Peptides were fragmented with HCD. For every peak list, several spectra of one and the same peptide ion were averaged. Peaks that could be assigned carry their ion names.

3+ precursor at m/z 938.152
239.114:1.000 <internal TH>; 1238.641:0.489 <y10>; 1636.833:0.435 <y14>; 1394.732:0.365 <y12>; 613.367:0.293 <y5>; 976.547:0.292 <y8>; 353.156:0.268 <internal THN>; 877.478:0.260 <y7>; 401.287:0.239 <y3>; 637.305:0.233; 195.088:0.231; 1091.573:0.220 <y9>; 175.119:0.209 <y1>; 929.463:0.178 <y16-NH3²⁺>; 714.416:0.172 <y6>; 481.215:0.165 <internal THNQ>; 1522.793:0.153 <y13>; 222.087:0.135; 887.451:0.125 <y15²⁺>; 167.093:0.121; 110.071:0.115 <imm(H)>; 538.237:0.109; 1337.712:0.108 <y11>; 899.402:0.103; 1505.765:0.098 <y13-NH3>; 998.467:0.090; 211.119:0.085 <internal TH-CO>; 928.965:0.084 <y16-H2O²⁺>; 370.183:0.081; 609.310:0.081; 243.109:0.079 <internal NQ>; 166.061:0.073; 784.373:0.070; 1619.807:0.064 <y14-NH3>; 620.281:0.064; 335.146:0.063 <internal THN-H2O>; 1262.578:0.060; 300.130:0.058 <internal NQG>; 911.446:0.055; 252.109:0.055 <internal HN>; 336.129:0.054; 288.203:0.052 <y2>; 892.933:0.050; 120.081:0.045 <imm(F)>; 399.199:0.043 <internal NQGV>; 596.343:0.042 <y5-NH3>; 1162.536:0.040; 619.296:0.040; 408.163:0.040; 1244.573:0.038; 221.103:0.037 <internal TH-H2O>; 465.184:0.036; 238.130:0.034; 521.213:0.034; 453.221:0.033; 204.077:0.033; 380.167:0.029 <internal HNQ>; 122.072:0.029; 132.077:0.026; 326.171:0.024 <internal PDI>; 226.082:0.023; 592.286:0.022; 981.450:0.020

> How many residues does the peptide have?
Length: 23 residues.

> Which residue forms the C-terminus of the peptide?
Arginine [R].

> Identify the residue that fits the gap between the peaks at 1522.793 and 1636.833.
Observed 114.040, residue mass 114.043, matched to asparagine (N).

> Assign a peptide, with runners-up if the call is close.
IFTEYRKTHNQGVFDVYTPDILR
Match probability: 99%